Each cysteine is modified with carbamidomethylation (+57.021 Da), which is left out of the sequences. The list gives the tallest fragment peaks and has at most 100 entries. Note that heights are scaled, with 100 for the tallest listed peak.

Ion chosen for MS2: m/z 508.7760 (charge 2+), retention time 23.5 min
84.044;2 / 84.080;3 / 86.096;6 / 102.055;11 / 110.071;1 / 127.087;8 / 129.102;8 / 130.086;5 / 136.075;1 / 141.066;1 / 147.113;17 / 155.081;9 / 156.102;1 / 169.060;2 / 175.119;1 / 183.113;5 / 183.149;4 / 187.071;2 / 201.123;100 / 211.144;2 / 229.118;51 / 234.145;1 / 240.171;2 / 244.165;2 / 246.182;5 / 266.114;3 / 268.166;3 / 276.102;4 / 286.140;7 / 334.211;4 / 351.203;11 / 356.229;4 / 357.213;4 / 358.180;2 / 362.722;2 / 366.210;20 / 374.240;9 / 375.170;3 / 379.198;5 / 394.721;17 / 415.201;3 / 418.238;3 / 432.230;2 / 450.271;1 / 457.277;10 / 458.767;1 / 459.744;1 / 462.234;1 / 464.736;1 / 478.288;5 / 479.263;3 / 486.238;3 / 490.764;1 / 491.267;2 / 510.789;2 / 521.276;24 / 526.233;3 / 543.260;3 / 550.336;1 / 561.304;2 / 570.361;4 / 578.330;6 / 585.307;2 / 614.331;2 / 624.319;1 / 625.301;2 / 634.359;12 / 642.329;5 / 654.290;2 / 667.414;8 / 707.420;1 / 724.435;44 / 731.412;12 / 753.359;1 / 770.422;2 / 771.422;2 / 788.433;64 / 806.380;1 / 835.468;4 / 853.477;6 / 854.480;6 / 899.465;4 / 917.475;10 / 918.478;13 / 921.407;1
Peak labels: 147.113 y1 +K, 246.182 y2 +V, 374.240 y3 +Q, 521.276 y4 +M(ox), 634.359 y5 +I, 731.412 y6 +P, 366.210 y6++, 788.433 y7 +G, 394.721 y7++, 917.475 y8 +E, 229.118 b2 +VE, 286.140 b3 +G, 129.102 y1-H2O, 130.086 y1-NH3, 356.229 y3-H2O, 357.213 y3-NH3, 457.277 y4-CH4SO, 570.361 y5-CH4SO, 667.414 y6-CH4SO, 334.211 y6-CH4SO++, 724.435 y7-CH4SO, 362.722 y7-CH4SO++, 853.477 y8-CH4SO, 899.465 y8-H2O, 625.301 b6-H2O, 753.359 b7-H2O, 201.123 a2, 127.087 internal GP-CO, 155.081 internal GP, 169.060 internal EG-H2O, 183.149 internal PI-CO, 187.071 internal EG, 211.144 internal PI, 268.166 internal GPI, 276.102 internal M(ox)Q, 358.180 internal PIM(ox), 375.170 internal M(ox)QV, 415.201 internal GPIM(ox), 486.238 internal PIM(ox)Q, 585.307 internal PIM(ox)QV, 84.044 immonium E-H2O, 84.080 immonium K-NH3, 86.096 immonium L/I, 102.055 immonium E, 854.480 y8-CH4SO iso1
Interpretation: VEGPIM(ox)QVK (firm)
Chemical formula: C44H77N11O14S; Theoretical neutral mass: 1015.5372 Da; Mass error: +0.2 ppm; Intensity explained: 83%; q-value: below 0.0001

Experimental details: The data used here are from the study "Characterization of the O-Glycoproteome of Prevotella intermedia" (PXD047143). The specimen is from Prevotella intermedia ATCC 25611 = DSM 20706. Experimental condition: strain: ATCC 25611. Peptides were generated by digestion with trypsin. Spectra from Orbitrap Fusion Lumos.